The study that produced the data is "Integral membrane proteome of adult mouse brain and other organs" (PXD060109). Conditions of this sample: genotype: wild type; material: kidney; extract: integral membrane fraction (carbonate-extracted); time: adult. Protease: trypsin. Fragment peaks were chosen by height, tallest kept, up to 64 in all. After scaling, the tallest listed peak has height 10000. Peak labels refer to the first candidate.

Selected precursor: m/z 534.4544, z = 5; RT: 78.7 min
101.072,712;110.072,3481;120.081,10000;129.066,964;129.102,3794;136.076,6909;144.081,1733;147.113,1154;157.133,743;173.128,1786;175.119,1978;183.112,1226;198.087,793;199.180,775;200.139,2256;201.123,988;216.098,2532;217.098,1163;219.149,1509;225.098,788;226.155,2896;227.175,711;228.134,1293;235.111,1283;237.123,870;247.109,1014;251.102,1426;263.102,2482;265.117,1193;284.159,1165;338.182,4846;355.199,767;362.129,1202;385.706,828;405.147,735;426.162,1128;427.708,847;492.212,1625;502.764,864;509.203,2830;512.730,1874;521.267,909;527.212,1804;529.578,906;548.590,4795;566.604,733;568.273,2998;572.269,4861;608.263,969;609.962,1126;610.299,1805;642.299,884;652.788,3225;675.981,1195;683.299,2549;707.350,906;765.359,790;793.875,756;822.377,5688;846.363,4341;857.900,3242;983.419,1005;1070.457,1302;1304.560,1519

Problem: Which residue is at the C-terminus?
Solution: It is arginine (R).

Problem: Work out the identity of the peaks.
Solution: 175.119 -> y1 +R, 338.182 -> y2 +Y, 568.273 -> y4 +TE, 683.299 -> y5 +D, 846.363 -> y6 +Y, 983.419 -> y7 +H, 492.212 -> y7++, 1070.457 -> y8 +S, 1304.560 -> y10 +PH, 652.788 -> y10++, 765.359 -> y12++ +PK, 793.875 -> y13++ +G, 529.578 -> y13+++, 822.377 -> y14++ +G, 548.590 -> y14+++, 857.900 -> y15++ +A, 572.269 -> y15+++, 609.962 -> y16+++ +L, 263.102 -> b2 +FD, 426.162 -> b3 +Y, 527.212 -> b4 +T, 509.203 -> b4-H2O, 235.111 -> a2, 101.072 -> internal AG-CO, 129.066 -> internal AG, 173.128 -> internal TV-CO, 183.112 -> internal TV-H2O, 198.087 -> internal TN-H2O, 200.139 -> internal NL-CO, 201.123 -> internal TV, 216.098 -> internal TN, 225.098 -> internal HS, 226.155 -> internal PK, 228.134 -> internal NL, 237.123 -> internal YT-CO, 247.109 -> internal YT-H2O, 265.117 -> internal YT, 110.072 -> immonium H, 120.081 -> immonium F, 136.076 -> immonium Y, 610.299 -> y16+++ 13C

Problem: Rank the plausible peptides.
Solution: FDYTVTNLAGGPKPHSHYDTEYR
ID confidence: 99%

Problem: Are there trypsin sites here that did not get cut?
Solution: No missed sites.